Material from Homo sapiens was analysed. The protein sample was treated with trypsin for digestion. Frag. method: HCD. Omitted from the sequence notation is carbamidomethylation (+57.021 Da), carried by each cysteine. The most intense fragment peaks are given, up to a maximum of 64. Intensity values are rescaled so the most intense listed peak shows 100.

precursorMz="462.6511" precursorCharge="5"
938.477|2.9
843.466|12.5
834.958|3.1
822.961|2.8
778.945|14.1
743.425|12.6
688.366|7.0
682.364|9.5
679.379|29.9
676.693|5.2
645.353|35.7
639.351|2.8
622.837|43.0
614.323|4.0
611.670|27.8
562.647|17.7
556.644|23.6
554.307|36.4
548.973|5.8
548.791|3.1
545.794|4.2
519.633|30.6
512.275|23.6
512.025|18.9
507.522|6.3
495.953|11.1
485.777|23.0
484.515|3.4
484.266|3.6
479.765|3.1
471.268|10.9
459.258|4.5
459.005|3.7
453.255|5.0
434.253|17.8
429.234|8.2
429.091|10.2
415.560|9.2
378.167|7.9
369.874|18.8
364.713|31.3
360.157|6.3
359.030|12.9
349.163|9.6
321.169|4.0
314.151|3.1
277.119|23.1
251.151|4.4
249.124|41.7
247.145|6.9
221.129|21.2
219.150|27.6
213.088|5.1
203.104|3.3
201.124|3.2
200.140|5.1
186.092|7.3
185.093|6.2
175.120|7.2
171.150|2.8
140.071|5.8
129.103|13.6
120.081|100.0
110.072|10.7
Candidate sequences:
1. VFETFEAKIHHLETRPAQR	very strong
PTMs: none; Monoisotopic mass: 2308.2076 Da; Error: +5.0 ppm; Backbone bonds with an ion: 14 of 18; Protein match: Tyrosine 3-monooxygenase (TH, P07101); Protein positions: 133-151; Organism: Homo sapiens; Order not shown by the fragments: V1-F2, T14-R15, P16-Q18
Explained peaks: 110.072 -> imm H, 120.081 -> imm F, 175.120 -> y1, 200.140 -> AK internal, 219.150 -> a2, 221.129 -> TF-CO internal, 247.145 -> b2, 249.124 -> TF internal, 251.151 -> IH internal, 277.119 -> FE internal, 360.157 -> FET-H2O internal, 364.713 -> y6^2, 369.874 -> y9^3, 378.167 -> FET internal, 415.560 -> y10^3, 429.234 -> y7^2, 453.255 -> y11^3, 471.268 -> y4, 485.777 -> y8^2, 495.953 -> y12^3, 519.633 -> y13^3, 545.794 -> y9-NH3^2, 554.307 -> y9^2, 562.647 -> y14^3, 611.670 -> y15^3, 614.323 -> y10-NH3^2, 622.837 -> y10^2, 645.353 -> y16^3, 679.379 -> y11^2, 688.366 -> y17^3, 743.425 -> y12^2, 778.945 -> y13^2, 834.958 -> y14-NH3^2, 843.466 -> y14^2